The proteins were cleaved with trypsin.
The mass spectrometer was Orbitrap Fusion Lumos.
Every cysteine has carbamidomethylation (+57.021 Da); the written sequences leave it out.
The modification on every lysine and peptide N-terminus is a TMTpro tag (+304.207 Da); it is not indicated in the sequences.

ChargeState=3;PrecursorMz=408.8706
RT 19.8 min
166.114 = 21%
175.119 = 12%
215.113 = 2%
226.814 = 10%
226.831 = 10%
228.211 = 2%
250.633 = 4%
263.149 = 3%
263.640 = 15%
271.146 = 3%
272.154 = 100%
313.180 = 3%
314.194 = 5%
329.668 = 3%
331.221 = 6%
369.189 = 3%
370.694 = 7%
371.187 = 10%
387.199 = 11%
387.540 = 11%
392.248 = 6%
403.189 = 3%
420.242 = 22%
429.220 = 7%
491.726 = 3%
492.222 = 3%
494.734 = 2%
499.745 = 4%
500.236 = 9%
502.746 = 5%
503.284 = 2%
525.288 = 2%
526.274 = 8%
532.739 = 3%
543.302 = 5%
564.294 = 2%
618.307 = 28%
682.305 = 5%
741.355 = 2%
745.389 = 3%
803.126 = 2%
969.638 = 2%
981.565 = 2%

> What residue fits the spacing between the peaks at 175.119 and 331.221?
Spacing 156.102 -> arginine (R), residue mass 156.101.

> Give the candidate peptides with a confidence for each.
1. DM(+15.99)DPDRR (99%)

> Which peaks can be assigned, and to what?
272.154 [y_4++] | 618.307 [b_3-CH4SO] | 420.242 [b_1] | 166.114 [y_2++] | 263.640 [y_4-NH3++] | 175.119 [y_1] | 387.540 [parent-CH4SO+++] | 371.187 [y_6-CH4SO++] | 526.274 [y_4-NH3] | 429.220 [y_3-NH3] | 392.248 [a_1] | 331.221 [y_2] | 543.302 [y_4] | 314.194 [y_2-NH3] | 682.305 [b_3] | 329.668 [y_5++] | 369.189 [int(PDR)] | 263.149 [y_4-H2O++] | 403.189 [y_6++] | 525.288 [y_4-H2O] | 215.113 [y_3-NH3++]

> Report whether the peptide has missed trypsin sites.
The number of missed sites is 1: after R6.